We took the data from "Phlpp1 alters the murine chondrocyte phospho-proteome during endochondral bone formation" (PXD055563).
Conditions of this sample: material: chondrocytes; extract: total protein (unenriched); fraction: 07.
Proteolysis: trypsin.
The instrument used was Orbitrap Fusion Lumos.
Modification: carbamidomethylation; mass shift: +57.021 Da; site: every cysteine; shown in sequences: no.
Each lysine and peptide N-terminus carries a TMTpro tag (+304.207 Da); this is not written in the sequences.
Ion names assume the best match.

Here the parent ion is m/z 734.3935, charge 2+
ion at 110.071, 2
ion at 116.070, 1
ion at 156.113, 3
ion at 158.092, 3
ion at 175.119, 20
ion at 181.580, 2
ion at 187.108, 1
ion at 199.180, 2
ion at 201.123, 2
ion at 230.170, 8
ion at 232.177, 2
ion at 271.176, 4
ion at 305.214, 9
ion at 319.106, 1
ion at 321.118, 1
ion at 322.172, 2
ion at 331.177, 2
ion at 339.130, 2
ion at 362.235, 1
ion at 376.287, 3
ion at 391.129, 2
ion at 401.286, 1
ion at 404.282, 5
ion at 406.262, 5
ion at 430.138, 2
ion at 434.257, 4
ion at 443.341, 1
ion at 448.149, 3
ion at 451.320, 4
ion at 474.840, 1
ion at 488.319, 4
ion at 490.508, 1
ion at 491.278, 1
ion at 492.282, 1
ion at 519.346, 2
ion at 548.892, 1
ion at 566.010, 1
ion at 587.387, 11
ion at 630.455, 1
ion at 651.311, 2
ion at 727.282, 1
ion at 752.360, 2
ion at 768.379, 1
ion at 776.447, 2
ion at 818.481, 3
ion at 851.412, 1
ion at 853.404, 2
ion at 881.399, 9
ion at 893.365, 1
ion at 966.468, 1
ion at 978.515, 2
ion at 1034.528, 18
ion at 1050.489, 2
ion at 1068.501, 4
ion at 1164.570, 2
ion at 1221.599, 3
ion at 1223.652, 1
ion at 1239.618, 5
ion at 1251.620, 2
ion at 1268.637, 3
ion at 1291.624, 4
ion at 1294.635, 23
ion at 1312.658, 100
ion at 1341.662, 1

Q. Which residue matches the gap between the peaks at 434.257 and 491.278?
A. Gap of 57.021 observed, consistent with residue mass 57.021 for glycine (G).

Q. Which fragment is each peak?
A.
- y1-NH3, 158.092
- y1, 175.119
- y2-NH3, 271.176
- tag ion, 305.214
- internal-GCT, 319.106
- internal-CTE, 391.129
- y3, 401.286
- a1, 406.262
- b1, 434.257
- internal-GCTE, 448.149
- y4, 488.319
- b2, 491.278
- y5, 587.387
- b3, 651.311
- b4, 752.360
- a5, 853.404
- b5, 881.399
- y9, 1034.528

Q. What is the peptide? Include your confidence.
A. EGCTEVSLLR
Match confidence: 0.99